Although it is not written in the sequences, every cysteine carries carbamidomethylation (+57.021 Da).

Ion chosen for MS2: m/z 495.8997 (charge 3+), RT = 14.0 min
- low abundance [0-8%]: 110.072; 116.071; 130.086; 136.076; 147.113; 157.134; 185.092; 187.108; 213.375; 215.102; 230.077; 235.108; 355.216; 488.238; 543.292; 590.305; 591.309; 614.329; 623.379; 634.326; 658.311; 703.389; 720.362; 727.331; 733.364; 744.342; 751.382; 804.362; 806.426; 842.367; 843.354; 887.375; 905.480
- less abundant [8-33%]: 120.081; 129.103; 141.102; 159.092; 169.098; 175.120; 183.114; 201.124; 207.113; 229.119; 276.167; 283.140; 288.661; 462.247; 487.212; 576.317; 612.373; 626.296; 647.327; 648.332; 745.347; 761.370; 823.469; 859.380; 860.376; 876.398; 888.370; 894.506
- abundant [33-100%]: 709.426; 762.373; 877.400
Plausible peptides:
1. SFFESHHAPAAER - 0.90
Mods: none
Molecular formula: C66H92N20O20
Theoretical neutral mass: 1484.6797 Da
Precursor mass error: -1.6 ppm
From protein: Aminopeptidase (npepps, A0A8M1NSE3)
Protein positions: 825-837
Measured neutral mass: 1484.677 Da
Order not shown by the fragments: S1-F2, F3-E4, S5-H6, P9-E12
Identified fragments: y1+ at 175.12 | y5+ at 543.29 | y6+ at 614.33 | y7+ at 751.38 | y9++ at 488.24 | y11++ at 626.30 | b2+ at 235.11 | y7-H2O+ at 733.36 | a2+ at 207.11 | imm H at 110.07 | imm F at 120.08

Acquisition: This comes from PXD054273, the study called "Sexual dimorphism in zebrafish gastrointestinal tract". Sample source (organism): Danio rerio. Sample details: material: gastrointestinal tract. Peptides were produced with trypsin as the protease. Acquired on Q Exactive HF with HCD.